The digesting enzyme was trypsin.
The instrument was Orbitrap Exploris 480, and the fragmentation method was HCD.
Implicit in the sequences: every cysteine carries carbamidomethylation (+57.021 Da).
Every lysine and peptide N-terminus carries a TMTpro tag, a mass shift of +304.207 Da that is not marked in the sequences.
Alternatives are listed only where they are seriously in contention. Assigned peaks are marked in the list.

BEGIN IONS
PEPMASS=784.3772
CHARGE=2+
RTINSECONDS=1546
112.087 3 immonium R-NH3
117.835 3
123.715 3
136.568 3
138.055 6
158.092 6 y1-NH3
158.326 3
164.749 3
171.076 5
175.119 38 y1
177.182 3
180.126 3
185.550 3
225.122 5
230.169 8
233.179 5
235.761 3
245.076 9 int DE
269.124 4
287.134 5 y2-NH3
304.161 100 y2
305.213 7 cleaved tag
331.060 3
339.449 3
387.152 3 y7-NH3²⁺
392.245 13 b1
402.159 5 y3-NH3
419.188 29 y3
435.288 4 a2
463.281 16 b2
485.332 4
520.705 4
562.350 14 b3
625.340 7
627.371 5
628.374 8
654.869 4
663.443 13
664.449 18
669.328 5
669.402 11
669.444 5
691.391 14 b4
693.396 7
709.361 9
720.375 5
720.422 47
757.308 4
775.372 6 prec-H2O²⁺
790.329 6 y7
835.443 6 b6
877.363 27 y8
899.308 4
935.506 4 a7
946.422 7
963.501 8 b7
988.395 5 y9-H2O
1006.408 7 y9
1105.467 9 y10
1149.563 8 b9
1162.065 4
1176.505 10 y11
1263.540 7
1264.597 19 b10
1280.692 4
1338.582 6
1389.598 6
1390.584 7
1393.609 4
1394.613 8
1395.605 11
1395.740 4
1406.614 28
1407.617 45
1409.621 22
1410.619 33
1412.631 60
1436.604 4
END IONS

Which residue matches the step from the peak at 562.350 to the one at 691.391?
Measured gap 129.041 versus residue mass 129.043: a match to glutamate (E).

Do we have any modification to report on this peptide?
Modifications to report: none.

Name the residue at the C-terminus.
Arginine (R)

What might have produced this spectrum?
SAVESGQADDER
Confidence: 0.99

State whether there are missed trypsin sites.
No missed sites.

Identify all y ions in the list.
y1, y2, y3, y7, y8, y9, y10 and y11.

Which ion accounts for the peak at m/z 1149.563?
The ion b9 accounts for m/z 1149.563: the first 9 residues (SAVESGQAD), charge 1+.

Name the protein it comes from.
Immunoglobulin-binding protein 1 (IGBP1, P78318), residues 177 to 188.